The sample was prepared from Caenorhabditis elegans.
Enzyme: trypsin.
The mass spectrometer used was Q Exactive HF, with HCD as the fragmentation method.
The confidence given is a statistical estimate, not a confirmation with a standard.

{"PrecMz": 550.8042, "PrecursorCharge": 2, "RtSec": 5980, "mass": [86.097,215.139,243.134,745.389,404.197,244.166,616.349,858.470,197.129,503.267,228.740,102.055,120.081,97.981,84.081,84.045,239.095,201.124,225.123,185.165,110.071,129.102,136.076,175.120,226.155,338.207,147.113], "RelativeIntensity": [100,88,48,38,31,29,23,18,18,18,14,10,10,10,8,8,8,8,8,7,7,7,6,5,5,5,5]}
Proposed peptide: ELLEIVC[+57.0215]PK
ID confidence: very strong, 99%
Modifications: carbamidomethylation on C7
Elemental formula: C49H85N11O15S
Theoretical neutral mass: 1099.5947 Da
Precursor error: -0.8 ppm
Share of listed intensity explained: 83%
Bond coverage: 7 of 8
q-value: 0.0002
Protein match: Rap-GAP domain-containing protein (sipa-1, H2L2C2)
Location: 336-344
Organism: Caenorhabditis elegans
Precursor neutral mass: 1099.594 Da
Order not fixed by the main ion series: E1-L2
Peaks accounted for: immonium E-H2O = 84.045 | immonium K-NH3 = 84.081 | immonium L/I = 86.097 | a1 = 102.055 | y1-H2O = 129.102 | y1 = 147.113 | a2 = 215.139 | b2-H2O = 225.123 | y2-H2O = 226.155 | b2 = 243.134 | y2 = 244.166 | b3-H2O = 338.207 | y3 = 404.197 | y4 = 503.267 | y5 = 616.349 | y6 = 745.389 | y7 = 858.470